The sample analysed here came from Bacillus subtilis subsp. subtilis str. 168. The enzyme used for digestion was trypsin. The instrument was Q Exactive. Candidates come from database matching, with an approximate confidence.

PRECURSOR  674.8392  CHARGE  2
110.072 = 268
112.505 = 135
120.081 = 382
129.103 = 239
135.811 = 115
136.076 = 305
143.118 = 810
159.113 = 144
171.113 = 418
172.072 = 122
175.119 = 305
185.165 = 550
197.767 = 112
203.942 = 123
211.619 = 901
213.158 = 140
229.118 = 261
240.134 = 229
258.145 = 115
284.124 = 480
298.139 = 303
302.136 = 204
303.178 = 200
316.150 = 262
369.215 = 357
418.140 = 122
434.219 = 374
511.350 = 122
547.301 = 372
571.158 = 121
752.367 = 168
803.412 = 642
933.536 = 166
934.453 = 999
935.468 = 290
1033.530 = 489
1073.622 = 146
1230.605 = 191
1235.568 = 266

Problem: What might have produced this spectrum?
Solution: LN(+0.98)SVMQQLMQR, probability 99%

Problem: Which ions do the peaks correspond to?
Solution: y7 934.453; y6 803.412; y8 1033.530; int N(+0.98)SV-18 284.124; y3 434.219; y4 547.301; y1 175.119; b3-18 298.139; y10 1235.568; b3 316.150; b2 229.118; int N(+0.98)SV 302.136; y2 303.178

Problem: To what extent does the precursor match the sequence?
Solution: From the calculated m/z, 674.8392, an error of 0.0 ppm follows.